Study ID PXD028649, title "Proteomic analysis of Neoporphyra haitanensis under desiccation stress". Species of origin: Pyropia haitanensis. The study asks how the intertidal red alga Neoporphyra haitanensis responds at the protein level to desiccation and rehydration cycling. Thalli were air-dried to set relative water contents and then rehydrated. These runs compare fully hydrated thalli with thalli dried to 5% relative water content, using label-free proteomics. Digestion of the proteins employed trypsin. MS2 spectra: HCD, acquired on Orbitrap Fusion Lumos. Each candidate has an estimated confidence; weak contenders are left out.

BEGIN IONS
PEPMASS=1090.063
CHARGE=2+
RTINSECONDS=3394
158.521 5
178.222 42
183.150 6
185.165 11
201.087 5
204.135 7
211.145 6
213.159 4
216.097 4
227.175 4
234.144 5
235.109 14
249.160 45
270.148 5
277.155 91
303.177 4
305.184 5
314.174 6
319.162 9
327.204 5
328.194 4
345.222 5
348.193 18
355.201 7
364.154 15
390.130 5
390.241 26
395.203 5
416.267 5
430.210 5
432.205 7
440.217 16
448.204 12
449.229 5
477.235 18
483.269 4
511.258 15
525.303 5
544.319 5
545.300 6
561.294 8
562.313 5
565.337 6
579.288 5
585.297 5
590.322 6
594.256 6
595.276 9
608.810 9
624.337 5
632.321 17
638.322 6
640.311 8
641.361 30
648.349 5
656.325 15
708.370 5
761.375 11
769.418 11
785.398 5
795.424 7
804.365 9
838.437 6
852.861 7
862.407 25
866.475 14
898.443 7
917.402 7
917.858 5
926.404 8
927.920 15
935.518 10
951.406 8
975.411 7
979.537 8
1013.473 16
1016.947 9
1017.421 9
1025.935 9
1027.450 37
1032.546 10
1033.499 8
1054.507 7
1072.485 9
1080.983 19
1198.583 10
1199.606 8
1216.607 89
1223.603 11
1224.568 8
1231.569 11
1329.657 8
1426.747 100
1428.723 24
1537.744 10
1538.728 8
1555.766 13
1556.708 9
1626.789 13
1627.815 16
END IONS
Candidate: IYLYAEPLPSGLTEAIEDGK (confident, 99%)
Molecular formula: C100H155N21O33
Theoretical neutral mass: 2178.1096 Da
Bonds covered: 12 of 19
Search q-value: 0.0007
Measured neutral mass: 2178.111 Da
Annotation:
y2: 204.135
a2: 249.160
b2: 277.155
EAI internal: 314.174
y3: 319.162
LYA internal: 348.193
LPSG internal: 355.201
YAE internal: 364.154
b3: 390.241
YLY internal: 440.217
y4: 448.204
LYAE internal: 477.235
YLYA internal: 511.258
y5: 561.294
PLPSGL internal: 565.337
y12++: 608.810
b5: 624.337
y6: 632.321
y7: 761.375
y8: 862.407
y12-H2O: 1198.583
y12: 1216.607
y14: 1426.747
y15: 1555.766